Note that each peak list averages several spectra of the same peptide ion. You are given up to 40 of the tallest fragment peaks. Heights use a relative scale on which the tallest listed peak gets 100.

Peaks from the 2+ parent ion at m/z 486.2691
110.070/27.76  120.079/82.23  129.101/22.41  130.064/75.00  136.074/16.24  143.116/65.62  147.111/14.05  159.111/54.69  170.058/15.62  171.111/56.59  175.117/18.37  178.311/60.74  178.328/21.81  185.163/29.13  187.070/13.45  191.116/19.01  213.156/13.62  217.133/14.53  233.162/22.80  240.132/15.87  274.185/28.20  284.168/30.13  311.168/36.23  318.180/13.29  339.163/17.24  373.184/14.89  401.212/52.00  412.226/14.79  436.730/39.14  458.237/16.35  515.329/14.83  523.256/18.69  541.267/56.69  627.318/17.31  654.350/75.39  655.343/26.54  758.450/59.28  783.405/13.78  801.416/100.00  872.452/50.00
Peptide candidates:
1. VAFLEQHK	99%
Formula: C45H70N12O12
Calculated monoisotopic mass: 970.5236 Da
Matched intensity: 56%
Bonds covered: 7 of 7
Source protein: Histidine--tRNA ligase (hisS, P60906)
Assigned peaks: 147.111 y1 | 284.168 y2 | 412.226 y3 | 541.267 y4 | 654.350 y5 | 801.416 y6 | 401.212 y6^2+ | 872.452 y7 | 436.730 y7^2+ | 171.111 b2 | 318.180 b3 | 129.101 y1-H2O | 523.256 y4-H2O | 783.405 y6-H2O | 143.116 a2 | 110.070 immonium H | 120.079 immonium F | 655.343 y5 isotope

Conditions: The sample originates from Escherichia coli. Peptides were fragmented with HCD.